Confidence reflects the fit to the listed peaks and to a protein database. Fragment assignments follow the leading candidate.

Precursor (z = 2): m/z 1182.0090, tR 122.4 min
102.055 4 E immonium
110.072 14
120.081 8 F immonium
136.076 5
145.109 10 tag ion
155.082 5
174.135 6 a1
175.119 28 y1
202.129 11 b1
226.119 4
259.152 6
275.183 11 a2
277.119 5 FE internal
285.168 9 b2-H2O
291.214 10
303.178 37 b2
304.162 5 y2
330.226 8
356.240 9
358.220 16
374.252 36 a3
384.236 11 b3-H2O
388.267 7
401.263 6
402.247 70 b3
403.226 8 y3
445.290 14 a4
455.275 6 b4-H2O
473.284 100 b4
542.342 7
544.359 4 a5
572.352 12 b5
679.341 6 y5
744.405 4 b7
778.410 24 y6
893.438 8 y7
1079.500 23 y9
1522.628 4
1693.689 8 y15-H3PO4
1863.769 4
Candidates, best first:
- (itraq4)-GTVAVGDS(ph)EEDGEDVFEVER [99%]
Theoretical neutral mass: 2361.9971 Da; Error: +2.7 ppm; Bonds covered: 13 of 19; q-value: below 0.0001; Organism: Mus musculus; Order not fixed by the main ion series: G6-D7, S8-D11, G12-E13, F16-E17

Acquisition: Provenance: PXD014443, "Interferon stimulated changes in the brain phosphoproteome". Organism(s): Mus musculus. Recorded for this sample: material: primary astrocytes; extract: singly phosphorylated peptides; fraction: 2. Proteolytic enzyme: trypsin. Which instrument? Q Exactive.